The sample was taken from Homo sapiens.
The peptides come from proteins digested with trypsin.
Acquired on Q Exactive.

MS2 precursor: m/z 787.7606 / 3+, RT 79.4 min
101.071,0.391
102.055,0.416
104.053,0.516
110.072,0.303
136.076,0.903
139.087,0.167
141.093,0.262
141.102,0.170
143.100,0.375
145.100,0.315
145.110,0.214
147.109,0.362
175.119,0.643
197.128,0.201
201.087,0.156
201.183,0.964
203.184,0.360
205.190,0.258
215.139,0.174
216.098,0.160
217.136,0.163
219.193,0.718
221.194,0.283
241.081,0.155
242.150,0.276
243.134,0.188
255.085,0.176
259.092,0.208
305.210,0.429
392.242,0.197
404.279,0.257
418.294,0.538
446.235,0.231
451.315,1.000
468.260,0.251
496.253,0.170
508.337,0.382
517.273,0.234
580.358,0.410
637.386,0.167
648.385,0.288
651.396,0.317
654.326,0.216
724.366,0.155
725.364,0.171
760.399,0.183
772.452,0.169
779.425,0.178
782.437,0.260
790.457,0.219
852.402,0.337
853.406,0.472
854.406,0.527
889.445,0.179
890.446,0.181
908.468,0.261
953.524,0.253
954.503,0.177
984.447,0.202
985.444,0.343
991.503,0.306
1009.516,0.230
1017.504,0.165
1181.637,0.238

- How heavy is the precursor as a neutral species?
  Subtract 1.00728 from the m/z and multiply the result by 3: 2360.260 Da.

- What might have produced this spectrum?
  (+304.21)-VGEVTYVELLMDAEGK(+304.21)
Chance of being right: 0.85

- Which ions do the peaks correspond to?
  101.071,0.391 ?
102.055,0.416 imm. E
104.053,0.516 imm. M
110.072,0.303 ?
136.076,0.903 imm. Y
139.087,0.167 ?
141.093,0.262 ?
141.102,0.170 ?
143.100,0.375 ?
145.100,0.315 ?
145.110,0.214 ?
147.109,0.362 ?
175.119,0.643 ?
197.128,0.201 ?
201.087,0.156 ?
201.183,0.964 ?
203.184,0.360 ?
205.190,0.258 ?
215.139,0.174 ?
216.098,0.160 ?
217.136,0.163 ?
219.193,0.718 ?
221.194,0.283 ?
241.081,0.155 ?
242.150,0.276 ?
243.134,0.188 ?
255.085,0.176 ?
259.092,0.208 ?
305.210,0.429 cleaved tag
392.242,0.197 ?
404.279,0.257 b1
418.294,0.538 ?
446.235,0.231 ?
451.315,1.000 y1
468.260,0.251 ?
496.253,0.170 ?
508.337,0.382 y2
517.273,0.234 ?
580.358,0.410 ?
637.386,0.167 y3
648.385,0.288 ?
651.396,0.317 ?
654.326,0.216 ?
724.366,0.155 ?
725.364,0.171 ?
760.399,0.183 ?
772.452,0.169 b5-H2O
779.425,0.178 ?
782.437,0.260 ?
790.457,0.219 b5
852.402,0.337 ?
853.406,0.472 ?
854.406,0.527 ?
889.445,0.179 ?
890.446,0.181 ?
908.468,0.261 ?
953.524,0.253 b6
954.503,0.177 y6
984.447,0.202 ?
985.444,0.343 ?
991.503,0.306 ?
1009.516,0.230 ?
1017.504,0.165 ?
1181.637,0.238 b8

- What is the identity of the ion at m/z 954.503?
  Peak at m/z 954.503, assigned y6: the last 6 residues (MDAEGK), charge 1+.

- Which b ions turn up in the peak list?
  b1, b5, b6 and b8.

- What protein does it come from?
  Heterogeneous nuclear ribonucleoprotein M (HNRNPM, P52272), residues 95 to 110.

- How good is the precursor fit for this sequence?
  Expected m/z 787.7659; deviation -6.7 ppm.